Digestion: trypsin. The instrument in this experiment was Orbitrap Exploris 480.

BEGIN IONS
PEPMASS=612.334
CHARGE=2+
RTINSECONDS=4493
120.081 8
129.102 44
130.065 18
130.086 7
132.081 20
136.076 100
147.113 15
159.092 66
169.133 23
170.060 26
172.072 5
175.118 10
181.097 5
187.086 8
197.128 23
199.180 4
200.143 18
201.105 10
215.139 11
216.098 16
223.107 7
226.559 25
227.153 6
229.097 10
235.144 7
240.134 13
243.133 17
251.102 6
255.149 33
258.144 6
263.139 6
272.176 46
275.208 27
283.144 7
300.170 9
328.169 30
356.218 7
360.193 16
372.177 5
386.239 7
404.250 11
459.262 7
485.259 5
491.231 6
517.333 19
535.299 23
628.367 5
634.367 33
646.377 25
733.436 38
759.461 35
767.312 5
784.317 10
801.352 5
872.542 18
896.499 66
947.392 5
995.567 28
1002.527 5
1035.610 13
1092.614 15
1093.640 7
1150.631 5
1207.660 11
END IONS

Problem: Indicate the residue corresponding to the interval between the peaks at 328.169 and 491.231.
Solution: Gap: 163.062 | Match: tyrosine (Y) | Residue mass: 163.063

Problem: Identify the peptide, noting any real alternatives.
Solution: MPVYVVGGFVR (high, 99%)

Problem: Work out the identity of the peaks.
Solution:
imm F	120.081
imm Y	136.076
y1	175.118
a2	201.105
b3	328.169
int PVY	360.193
int PVYV	459.262
b4	491.231
y5	535.299
y6	634.367
y7	733.436
y8	896.499
y9	995.567
y10	1092.614

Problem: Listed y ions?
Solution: y1, y5, y6, y7, y8, y9 and y10.

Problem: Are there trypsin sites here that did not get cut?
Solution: It has none.

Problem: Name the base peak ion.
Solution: Ion imm Y is the peak at m/z 136.076: the immonium ion of tyrosine.